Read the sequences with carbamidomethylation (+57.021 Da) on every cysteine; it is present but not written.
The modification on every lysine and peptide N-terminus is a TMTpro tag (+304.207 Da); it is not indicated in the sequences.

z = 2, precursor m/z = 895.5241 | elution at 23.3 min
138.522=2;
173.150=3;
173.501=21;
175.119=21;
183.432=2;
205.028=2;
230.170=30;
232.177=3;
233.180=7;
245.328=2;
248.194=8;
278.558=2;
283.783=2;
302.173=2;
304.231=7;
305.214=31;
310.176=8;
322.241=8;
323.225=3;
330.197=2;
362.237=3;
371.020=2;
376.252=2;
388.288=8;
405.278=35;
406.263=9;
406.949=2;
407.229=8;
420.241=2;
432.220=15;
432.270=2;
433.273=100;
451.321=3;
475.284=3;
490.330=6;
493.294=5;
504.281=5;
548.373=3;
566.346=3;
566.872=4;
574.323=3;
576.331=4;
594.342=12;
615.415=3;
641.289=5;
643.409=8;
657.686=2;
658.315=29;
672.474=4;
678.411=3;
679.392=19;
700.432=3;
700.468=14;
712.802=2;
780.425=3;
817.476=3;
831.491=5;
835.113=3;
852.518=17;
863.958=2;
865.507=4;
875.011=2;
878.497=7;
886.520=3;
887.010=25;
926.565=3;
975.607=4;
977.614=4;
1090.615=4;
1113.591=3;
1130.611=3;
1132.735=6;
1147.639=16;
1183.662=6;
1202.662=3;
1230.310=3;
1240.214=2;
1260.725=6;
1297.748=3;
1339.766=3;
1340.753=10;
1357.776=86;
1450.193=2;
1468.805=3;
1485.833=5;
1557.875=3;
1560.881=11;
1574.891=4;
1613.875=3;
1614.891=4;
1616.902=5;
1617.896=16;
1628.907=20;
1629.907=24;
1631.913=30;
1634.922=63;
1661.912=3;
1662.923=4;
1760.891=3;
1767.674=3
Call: QPLGKPEQER (99%)
Modifications: only the fixed ones
Theoretical neutral mass: 1789.0343 Da
Error: -0.4 ppm
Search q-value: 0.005
Protein: Protein bassoon (Bsn, O88778)
Position in protein: 253-262
Protein's organism: Rattus norvegicus
Order not shown by the fragments: P6-E7, Q8-E9
Fragment assignments: 175.119 (y1) | 305.214 (tag ion) | 405.278 (a1) | 432.220 (y3) | 433.273 (b1) | 490.330 (internal-GK) | 566.872 (b5^2) | 574.323 (y7^2) | 615.415 (a3) | 641.289 (y5-NH3) | 643.409 (b3) | 658.315 (y5) | 679.392 (y9^2) | 700.432 (b4) | 700.468 (internal-PLGK) | 886.520 (prec-H2O^2) | 887.010 (prec-NH3^2) | 926.565 (internal-PLGKPE) | 1090.615 (y6) | 1130.611 (y7-NH3) | 1132.735 (b5) | 1147.639 (y7) | 1260.725 (y8) | 1339.766 (y9-H2O) | 1340.753 (y9-NH3) | 1357.776 (y9)

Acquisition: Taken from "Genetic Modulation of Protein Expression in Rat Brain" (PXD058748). Material from Rattus norvegicus was analysed. Experimental condition: material: whole brain. The protease used was trypsin. Fragment spectra were generated by HCD and measured on Orbitrap Fusion.